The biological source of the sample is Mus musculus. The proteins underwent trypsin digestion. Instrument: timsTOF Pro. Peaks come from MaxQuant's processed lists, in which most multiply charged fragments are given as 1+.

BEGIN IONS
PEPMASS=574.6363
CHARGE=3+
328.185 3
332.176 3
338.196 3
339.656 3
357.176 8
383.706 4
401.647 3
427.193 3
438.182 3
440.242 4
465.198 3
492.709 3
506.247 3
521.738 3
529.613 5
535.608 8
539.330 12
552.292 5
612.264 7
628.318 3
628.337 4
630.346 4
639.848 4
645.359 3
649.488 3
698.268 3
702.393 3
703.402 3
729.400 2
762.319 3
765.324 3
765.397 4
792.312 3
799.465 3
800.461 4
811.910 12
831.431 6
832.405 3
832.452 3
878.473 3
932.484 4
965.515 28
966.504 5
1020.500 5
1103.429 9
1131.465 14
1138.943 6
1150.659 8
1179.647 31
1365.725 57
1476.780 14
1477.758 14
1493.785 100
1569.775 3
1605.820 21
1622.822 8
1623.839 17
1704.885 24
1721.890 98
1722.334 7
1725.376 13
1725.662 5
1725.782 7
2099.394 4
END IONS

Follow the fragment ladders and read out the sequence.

The 3+ precursor at m/z 574.6363 corresponds to a neutral mass of 1720.887 Da.

y series, C-terminal end first, starting from the mass of water plus a proton (19.018):
y? 628.337: +609.319 = a gap (residues unknown)
y? 765.397: +137.060 = H
y? 878.473: +113.076 = L/I
y? 965.515: +87.042 = S
y? 1179.647: +214.132 = perhaps L/I + T (order unknown)
y? 1365.725: +186.078 = W
y? 1493.785: +128.060 = Q
y? 1622.822: +129.037 = E
From the end of the y ladder to the whole peptide (MH+): 99.07 = V

The steps fix VEQW[gap 214.132]SLH[gap 609.319], where a mass stands for residues that they leave open. Each L may be isoleucine.

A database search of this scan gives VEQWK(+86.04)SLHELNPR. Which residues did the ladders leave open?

Gap 214.132 -> K(+86.04) (214.132)
Gap 609.319 -> ELNPR (609.323)
Peptide mass: 1720.890 Da (calculated).

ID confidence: high
Peak assignments: 357.176 (b3); 628.337 (y5); 765.397 (y6); 811.910 (y12++); 878.473 (y7); 965.515 (y8); 1179.647 (y9); 1365.725 (y10); 1493.785 (y11); 1605.820 (y12-NH3); 1622.822 (y12); 1721.890 (precursor)